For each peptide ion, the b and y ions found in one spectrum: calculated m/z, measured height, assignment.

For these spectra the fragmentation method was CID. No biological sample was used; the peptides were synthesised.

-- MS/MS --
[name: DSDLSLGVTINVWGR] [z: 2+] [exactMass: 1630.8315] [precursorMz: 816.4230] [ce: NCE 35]
232.140 0.09 y2;
318.093 0.04 b3;
418.220 0.18 y3;
423.235 0.05 y7++;
431.177 0.10 b4;
501.280 0.07 y9++;
517.288 0.29 y4;
518.209 0.14 b5;
601.338 0.12 y11++;
631.293 0.61 b6;
631.331 0.61 y5;
688.315 0.33 b7;
715.394 0.31 y13++;
744.415 0.54 y6;
787.383 0.79 b8;
845.463 0.94 y7;
888.431 0.13 b9;
944.531 0.13 y8;
1001.515 1.00 b10;
1001.553 1.00 y9;
1114.637 0.20 y10;
1115.558 0.19 b11;
1201.669 0.29 y11;
1214.626 0.24 b12;
1314.753 0.08 y12;
1400.706 0.20 b13;
1429.780 0.02 y13;
1457.727 0.09 b14

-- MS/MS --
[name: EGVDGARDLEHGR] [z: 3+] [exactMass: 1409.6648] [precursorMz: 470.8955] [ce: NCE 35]
175.119 0.01 y1;
185.103 0.09 y3++;
187.071 0.03 b2;
232.140 0.06 y2;
249.625 0.02 y4++;
286.140 0.02 b3;
306.167 0.32 y5++;
343.167 0.01 b7++;
363.680 0.02 y6++;
369.199 0.20 y3;
401.167 0.02 b4;
441.731 0.07 y7++;
457.222 0.01 b9++;
458.188 0.01 b5;
477.249 0.06 y8++;
498.242 0.16 y4;
505.760 1.00 y9++;
521.744 0.02 b10++;
529.225 0.01 b6;
563.273 0.32 y10++;
611.326 0.04 y5;
612.808 0.11 y11++;
618.784 0.01 b12++;
641.318 0.05 y12++;
685.326 0.01 b7;
726.353 0.02 y6;
800.353 0.01 b8;
913.437 0.01 b9;
1010.513 0.01 y9;
1042.480 0.01 b10

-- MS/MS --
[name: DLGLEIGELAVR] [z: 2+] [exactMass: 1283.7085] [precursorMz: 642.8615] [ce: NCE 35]
229.118 0.13 b2;
274.187 0.23 y2;
286.140 0.31 b3;
345.224 0.25 y3;
379.232 0.01 y7++;
399.224 0.28 b4;
443.753 0.02 y8++;
458.309 0.47 y4;
500.295 0.11 y9++;
528.266 0.76 b5;
585.348 0.04 y11++;
587.351 0.23 y5;
698.372 0.16 b7;
757.457 0.89 y7;
827.415 0.16 b8;
886.499 1.00 y8;
940.499 0.23 b9;
999.583 0.07 y9;
1011.536 0.32 b10;
1056.605 0.31 y10;
1110.604 0.16 b11

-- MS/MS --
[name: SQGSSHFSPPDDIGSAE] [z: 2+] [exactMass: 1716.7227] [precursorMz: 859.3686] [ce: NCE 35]
273.119 0.01 b3;
306.130 0.01 y3;
360.151 0.01 b4;
363.151 0.08 y4;
447.183 0.01 b5;
458.201 0.01 b9++;
476.235 0.08 y5;
564.241 0.01 b11++;
584.242 0.02 b6;
591.262 0.04 y6;
621.755 0.02 b12++;
636.281 0.01 y12++;
678.297 0.11 b13++;
679.797 0.01 y13++;
706.807 0.10 b14++;
723.313 0.02 y14++;
731.311 0.12 b7;
750.323 0.33 b15++;
751.823 0.08 y15++;
785.842 0.52 b16++;
803.342 0.07 y8;
815.853 0.01 y16++;
818.343 0.93 b8;
900.395 1.00 y9;
915.396 0.04 b9;
987.427 0.10 y10;
1012.448 0.02 b10;
1127.475 0.10 b11;
1134.495 0.03 y11;
1242.502 0.17 b12;
1271.554 0.02 y12;
1355.586 0.34 b13;
1358.586 0.02 y13;
1412.608 0.06 b14;
1445.618 0.01 y14;
1499.640 0.02 b15;
1502.639 0.03 y15;
1570.677 0.01 b16

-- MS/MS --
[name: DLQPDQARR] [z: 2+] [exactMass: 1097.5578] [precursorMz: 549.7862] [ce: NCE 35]
175.119 0.03 y1;
229.118 0.03 b2;
265.662 0.09 y4++;
323.175 0.01 y5++;
331.220 0.01 y2;
357.177 0.04 b3;
371.701 0.11 y6++;
402.257 0.01 y3;
435.731 0.02 y7++;
454.230 0.01 b4;
462.730 0.01 b8++;
492.273 1.00 y8++;
530.316 0.19 y4;
569.257 0.01 b5;
645.343 0.01 y5;
697.315 0.01 b6;
742.395 0.06 y6;
768.352 0.01 b7;
870.454 0.01 y7;
924.453 0.05 b8

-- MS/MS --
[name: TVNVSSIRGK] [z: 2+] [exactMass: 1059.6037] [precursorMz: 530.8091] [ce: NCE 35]
201.123 0.14 b2;
204.134 0.03 y2;
315.166 0.28 b3;
324.195 0.01 y6++;
360.235 0.08 y3;
373.730 0.03 y7++;
414.235 0.13 b4;
430.751 1.00 y8++;
473.319 0.14 y4;
480.285 0.08 y9++;
501.267 0.08 b5;
560.352 0.23 y5;
588.299 0.01 b6;
647.383 0.92 y6;
701.383 0.01 b7;
746.452 0.22 y7;
857.484 0.06 b8;
860.495 0.53 y8;
914.505 0.05 b9;
959.563 0.01 y9

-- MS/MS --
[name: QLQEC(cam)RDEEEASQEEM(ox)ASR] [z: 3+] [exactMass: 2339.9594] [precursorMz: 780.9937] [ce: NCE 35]
240.615 0.01 y4++;
242.150 0.03 b2;
262.151 0.10 y2;
305.137 0.01 y5++;
333.188 0.13 y3;
370.208 0.03 b3;
408.195 0.08 b6++;
433.687 0.09 y7++;
477.203 0.15 y8++;
480.223 0.22 y4;
499.251 0.03 b4;
512.722 0.03 y9++;
530.230 0.05 b8++;
577.243 0.13 y10++;
609.266 0.61 y5;
641.764 0.11 y11++;
659.272 0.22 b10++;
659.282 0.22 b5;
694.791 0.32 b11++;
706.286 0.09 y12++;
738.307 1.00 b12++;
738.309 1.00 y6;
802.336 0.19 b13++;
815.383 0.03 b6;
841.850 0.04 y14++;
866.367 0.51 y7;
866.858 0.51 b14++;
921.865 0.20 y15++;
930.410 0.02 b7;
931.379 0.16 b15++;
953.399 0.64 y8;
986.386 0.22 y16++;
1004.897 0.17 b16++;
1024.436 0.25 y9;
1040.415 0.26 b17++;
1050.416 0.53 y17++;
1059.452 0.03 b8;
1083.931 0.33 b18++;
1106.958 0.04 y18++;
1153.479 0.07 y10;
1188.495 0.05 b9;
1282.522 0.02 y11;
1317.538 0.04 b10;
1388.575 0.07 b11;
1411.564 0.02 y12;
1475.607 0.03 b12;
1603.665 0.01 b13;
1732.708 0.01 b14

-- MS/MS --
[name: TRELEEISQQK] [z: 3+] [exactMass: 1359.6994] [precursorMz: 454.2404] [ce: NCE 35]
147.113 0.02 y1;
194.103 0.01 b3++;
202.119 0.01 y3++;
245.635 0.07 y4++;
250.645 0.01 b4++;
258.156 0.04 b2;
275.171 0.06 y2;
302.177 0.29 y5++;
315.166 0.26 b5++;
366.698 0.13 y6++;
379.688 0.42 b6++;
387.199 0.03 b3;
403.230 0.14 y3;
431.219 0.03 y7++;
436.230 0.81 b7++;
479.746 0.20 b8++;
490.262 1.00 y4;
500.283 0.08 b4;
543.775 0.06 b9++;
552.283 0.01 y9++;
603.346 0.24 y5;
607.804 0.11 b10++;
629.325 0.22 b5;
630.333 0.07 y10++;
732.389 0.12 y6;
758.368 0.38 b6;
861.431 0.01 y7;
871.452 0.04 b7;
958.484 0.01 b8;
974.515 0.01 y8

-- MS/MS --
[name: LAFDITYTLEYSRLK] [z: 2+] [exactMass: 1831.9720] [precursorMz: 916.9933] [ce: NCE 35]
260.197 0.01 y2;
332.197 0.03 b3;
416.298 0.09 y3;
447.224 0.18 b4;
454.764 0.01 y7++;
503.330 0.19 y4;
505.287 0.03 y8++;
560.308 0.11 b5;
637.343 0.09 y10++;
661.356 0.09 b6;
666.393 0.53 y5;
693.885 0.46 y11++;
751.398 0.23 y12++;
787.398 0.06 b13++;
795.436 0.58 y6;
824.933 0.43 y13++;
843.940 0.07 b14++;
860.451 0.14 y14++;
908.520 1.00 y7;
925.467 0.03 b8;
1009.568 0.77 y8;
1038.551 0.04 b9;
1167.593 0.09 b10;
1172.631 0.69 y9;
1273.679 0.97 y10;
1330.656 0.03 b11;
1386.763 0.21 y11;
1417.689 0.03 b12;
1501.790 0.05 y12;
1573.790 0.12 b13;
1648.858 0.08 y13;
1686.874 0.11 b14

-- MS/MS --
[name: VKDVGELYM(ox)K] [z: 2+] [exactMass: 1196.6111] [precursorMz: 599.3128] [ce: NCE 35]
228.171 0.13 b2;
250.147 0.01 b5++;
294.148 0.04 y2;
314.669 0.01 b6++;
343.198 0.14 b3;
350.173 0.01 y5++;
371.211 0.13 b7++;
428.218 0.01 y7++;
442.266 0.11 b4;
452.742 0.01 b8++;
457.212 0.08 y3;
485.731 0.01 y8++;
499.287 0.02 b5;
526.260 0.01 b9++;
549.779 0.40 y9++;
570.296 0.16 y4;
628.330 0.08 b6;
699.338 0.06 y5;
741.414 0.06 b7;
756.360 0.49 y6;
855.428 0.28 y7;
904.477 0.06 b8;
970.455 1.00 y8;
1051.513 0.08 b9;
1098.550 0.01 y9

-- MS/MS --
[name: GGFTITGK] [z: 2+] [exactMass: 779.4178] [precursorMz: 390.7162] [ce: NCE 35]
115.050 0.02 b2;
147.113 0.03 y1;
204.134 0.13 y2;
260.160 0.01 y5++;
262.119 0.19 b3;
305.182 0.27 y3;
333.695 1.00 y6++;
362.205 0.02 y7++;
363.166 0.21 b4;
418.266 0.31 y4;
476.250 0.11 b5;
519.314 0.65 y5;
577.298 0.10 b6;
634.320 0.01 b7;
666.382 0.19 y6;
723.404 0.01 y7